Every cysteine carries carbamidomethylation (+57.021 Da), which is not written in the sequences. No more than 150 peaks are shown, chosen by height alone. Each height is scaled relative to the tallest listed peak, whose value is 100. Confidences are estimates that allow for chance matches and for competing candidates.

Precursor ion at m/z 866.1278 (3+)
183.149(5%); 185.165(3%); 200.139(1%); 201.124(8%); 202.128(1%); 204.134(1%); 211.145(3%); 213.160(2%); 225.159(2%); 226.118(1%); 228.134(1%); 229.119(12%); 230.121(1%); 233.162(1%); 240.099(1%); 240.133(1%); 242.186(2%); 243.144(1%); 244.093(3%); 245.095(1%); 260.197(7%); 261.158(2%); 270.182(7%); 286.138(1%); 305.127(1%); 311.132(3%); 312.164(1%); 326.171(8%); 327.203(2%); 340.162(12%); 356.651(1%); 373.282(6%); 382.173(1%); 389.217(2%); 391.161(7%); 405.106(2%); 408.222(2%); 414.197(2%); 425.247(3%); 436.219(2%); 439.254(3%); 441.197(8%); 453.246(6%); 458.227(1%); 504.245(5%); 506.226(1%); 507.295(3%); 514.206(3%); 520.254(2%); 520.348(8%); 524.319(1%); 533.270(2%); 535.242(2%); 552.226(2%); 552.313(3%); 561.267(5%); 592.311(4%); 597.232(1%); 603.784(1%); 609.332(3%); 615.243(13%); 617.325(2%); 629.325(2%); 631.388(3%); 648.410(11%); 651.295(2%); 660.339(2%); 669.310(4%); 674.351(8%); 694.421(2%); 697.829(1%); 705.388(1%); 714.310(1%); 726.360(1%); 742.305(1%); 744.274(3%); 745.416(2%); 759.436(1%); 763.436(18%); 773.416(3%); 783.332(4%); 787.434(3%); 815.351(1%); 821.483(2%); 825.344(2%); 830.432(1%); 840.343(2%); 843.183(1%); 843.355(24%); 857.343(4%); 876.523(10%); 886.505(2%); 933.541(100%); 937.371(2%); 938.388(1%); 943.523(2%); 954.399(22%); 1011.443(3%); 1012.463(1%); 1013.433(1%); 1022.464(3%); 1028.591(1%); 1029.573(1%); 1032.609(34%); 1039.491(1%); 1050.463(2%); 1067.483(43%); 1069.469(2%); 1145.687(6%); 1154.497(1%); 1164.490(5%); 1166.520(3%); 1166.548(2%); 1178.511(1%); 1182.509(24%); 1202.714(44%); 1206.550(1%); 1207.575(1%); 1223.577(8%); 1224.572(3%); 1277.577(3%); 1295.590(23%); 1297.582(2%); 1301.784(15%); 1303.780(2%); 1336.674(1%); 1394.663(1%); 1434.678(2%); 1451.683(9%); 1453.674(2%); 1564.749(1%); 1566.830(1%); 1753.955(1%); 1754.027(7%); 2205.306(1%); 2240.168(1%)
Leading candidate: none found
Precursor neutral mass: 2595.362 Da

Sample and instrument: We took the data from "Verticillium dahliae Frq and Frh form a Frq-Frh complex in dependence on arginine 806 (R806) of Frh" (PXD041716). Species of origin: Verticillium dahliae JR2. The study tests whether the clock proteins Frq and Frh of the plant pathogenic fungus Verticillium dahliae form a complex, and whether this depends on arginine 806 of Frh. GFP pull-downs from strains expressing Frh-GFP or Frh(R806H)-GFP were compared with a wild-type control carrying free GFP, in three biological replicates. Recorded for this sample: strain: JR2; material: mycelium; medium: simulated xylem medium; time: 2 days; extract: GFP pull-down eluate. Proteolysis: trypsin. These spectra were measured on Q Exactive HF. Peaks come from MaxQuant's processed lists, in which most multiply charged fragments are given as 1+.